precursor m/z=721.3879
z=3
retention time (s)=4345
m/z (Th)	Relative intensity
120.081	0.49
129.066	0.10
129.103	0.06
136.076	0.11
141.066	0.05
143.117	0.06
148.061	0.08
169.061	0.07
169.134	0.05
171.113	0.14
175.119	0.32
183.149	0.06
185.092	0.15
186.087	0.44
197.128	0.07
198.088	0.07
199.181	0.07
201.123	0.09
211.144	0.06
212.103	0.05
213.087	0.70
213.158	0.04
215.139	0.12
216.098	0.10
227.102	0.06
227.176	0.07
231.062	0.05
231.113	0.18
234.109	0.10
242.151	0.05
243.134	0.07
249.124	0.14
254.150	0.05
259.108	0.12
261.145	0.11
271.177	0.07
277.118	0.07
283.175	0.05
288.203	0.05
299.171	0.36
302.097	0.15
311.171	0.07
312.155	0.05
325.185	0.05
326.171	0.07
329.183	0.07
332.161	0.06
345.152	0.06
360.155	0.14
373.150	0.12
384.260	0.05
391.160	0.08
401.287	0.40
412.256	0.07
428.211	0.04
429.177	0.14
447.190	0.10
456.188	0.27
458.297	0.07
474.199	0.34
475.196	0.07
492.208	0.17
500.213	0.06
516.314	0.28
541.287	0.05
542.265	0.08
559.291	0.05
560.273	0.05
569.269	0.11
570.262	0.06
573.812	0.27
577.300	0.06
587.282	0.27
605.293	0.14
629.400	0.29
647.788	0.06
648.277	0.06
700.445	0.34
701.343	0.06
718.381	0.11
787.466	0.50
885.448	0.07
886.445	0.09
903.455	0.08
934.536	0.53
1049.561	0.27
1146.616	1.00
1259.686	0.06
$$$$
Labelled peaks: 175.119 y1, 288.203 y2, 401.287 y3, 516.314 y4, 629.400 y5, 787.466 y7, 934.536 y8, 1049.561 y9, 1146.616 y10, 573.812 y10²⁺, 1259.686 y11, 277.118 b2, 391.160 b3, 492.208 b4, 605.293 b5, 718.381 b6, 903.455 b8, 271.177 y2-NH3, 384.260 y3-NH3, 259.108 b2-H2O, 373.150 b3-H2O, 474.199 b4-H2O, 587.282 b5-H2O, 701.343 b6-NH3, 885.448 b8-H2O, 249.124 a2, 577.300 a5, 143.117 internal IG-CO, 171.113 internal IG, 183.149 internal LP-CO, 185.092 internal PD-CO, 186.087 internal GQ, 197.128 internal TI-H2O, 198.088 internal NT-H2O, 199.181 internal II-CO, 211.144 internal LP, 213.087 internal PD, 215.139 internal TI, 216.098 internal NT, 227.176 internal II, 242.151 internal QL, 299.171 internal IGQ, 311.171 internal NTI-H2O, 326.171 internal LPD, 329.183 internal NTI, 360.155 internal PDF, 412.256 internal IIGQ, 447.190 internal PDFS, 120.081 immonium F
Top candidate: EFNTIIGQLPDFSAIDLIR
Confidence in the match: very high
Other possibilities: none in contention
Elemental formula: C99H156N24O30 | Calculated mass: 2161.1419 Da | Error: -0.0 ppm | Matched intensity: 74% | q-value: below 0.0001 | Organism: Mus musculus | Peptide ends: one end was not made by the enzyme | Residues whose order the peaks leave open: E1-F2, G7-Q8, S13-A14

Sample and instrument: Taxon: Mus musculus. Proteolytic enzyme: trypsin. Instrument = Q Exactive HF; fragmentation = HCD.